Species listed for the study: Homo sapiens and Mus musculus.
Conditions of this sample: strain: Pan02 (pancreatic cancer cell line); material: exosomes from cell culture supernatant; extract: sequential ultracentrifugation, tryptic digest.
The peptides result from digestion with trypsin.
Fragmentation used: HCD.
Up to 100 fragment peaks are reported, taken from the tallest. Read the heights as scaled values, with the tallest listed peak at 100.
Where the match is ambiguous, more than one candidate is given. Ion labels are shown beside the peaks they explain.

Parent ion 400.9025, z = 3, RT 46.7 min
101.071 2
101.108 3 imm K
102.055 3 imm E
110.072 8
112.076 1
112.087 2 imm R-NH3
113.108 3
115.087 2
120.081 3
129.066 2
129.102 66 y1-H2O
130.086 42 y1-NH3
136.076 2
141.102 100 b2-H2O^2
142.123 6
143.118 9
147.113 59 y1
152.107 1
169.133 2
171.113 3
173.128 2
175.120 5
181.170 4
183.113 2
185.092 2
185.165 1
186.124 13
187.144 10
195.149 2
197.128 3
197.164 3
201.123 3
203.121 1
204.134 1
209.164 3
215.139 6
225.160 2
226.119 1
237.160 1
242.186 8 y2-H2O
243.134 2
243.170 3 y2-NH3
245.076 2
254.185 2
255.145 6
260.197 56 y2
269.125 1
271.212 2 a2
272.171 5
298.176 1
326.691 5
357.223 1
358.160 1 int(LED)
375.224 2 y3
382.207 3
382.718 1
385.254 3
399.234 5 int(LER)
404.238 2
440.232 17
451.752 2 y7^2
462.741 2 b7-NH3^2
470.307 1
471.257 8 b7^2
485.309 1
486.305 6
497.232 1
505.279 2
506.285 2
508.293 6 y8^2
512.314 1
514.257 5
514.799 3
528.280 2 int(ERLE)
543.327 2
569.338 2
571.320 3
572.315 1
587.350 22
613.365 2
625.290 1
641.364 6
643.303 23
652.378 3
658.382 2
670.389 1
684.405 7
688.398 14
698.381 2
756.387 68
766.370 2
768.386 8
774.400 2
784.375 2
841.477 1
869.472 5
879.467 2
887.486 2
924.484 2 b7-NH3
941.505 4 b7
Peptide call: K(+57.02)LERLEDLK
Confidence in the match: tentative, 45%
Next best: LERLEDLKGK [speculative, 20%]; (+57.02)-KLERLEDLK [speculative, 20%]